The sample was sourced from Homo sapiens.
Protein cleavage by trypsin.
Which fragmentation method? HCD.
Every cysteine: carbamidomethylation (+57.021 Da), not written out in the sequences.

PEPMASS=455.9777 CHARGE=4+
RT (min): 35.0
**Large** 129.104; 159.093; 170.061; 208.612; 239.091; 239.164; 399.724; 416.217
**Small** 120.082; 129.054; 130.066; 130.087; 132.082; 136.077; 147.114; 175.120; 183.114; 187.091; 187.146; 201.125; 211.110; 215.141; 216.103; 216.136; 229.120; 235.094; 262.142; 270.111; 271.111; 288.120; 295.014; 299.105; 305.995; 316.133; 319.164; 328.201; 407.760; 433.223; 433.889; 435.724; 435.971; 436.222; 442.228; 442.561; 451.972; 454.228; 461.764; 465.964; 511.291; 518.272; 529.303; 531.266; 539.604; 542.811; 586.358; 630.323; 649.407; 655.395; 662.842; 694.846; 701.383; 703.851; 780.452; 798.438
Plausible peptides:
#1 WEVEEM(+15.99)KESKLPGDK - confident, 99%
Modified residues: oxidation on M6 | Formula: C79H125N19O28S | Theoretical neutral mass: 1819.8662 Da | Explained intensity: 29% | Bond coverage: 7 of 14 | Protein's organism: Homo sapiens | Precursor neutral mass: 1819.882 Da
Matched peaks: 147.114 = y1 | 262.142 = y2 | 319.164 = y3 | 416.217 = y4 | 208.612 = y4²⁺ | 529.303 = y5 | 703.851 = y12²⁺ | 316.133 = b2 | 129.104 = y1-H2O | 130.087 = y1-NH3 | 511.291 = y5-H2O | 630.323 = y11-H2O²⁺ | 694.846 = y12-H2O²⁺ | 270.111 = internal PGD | 159.093 = imm. W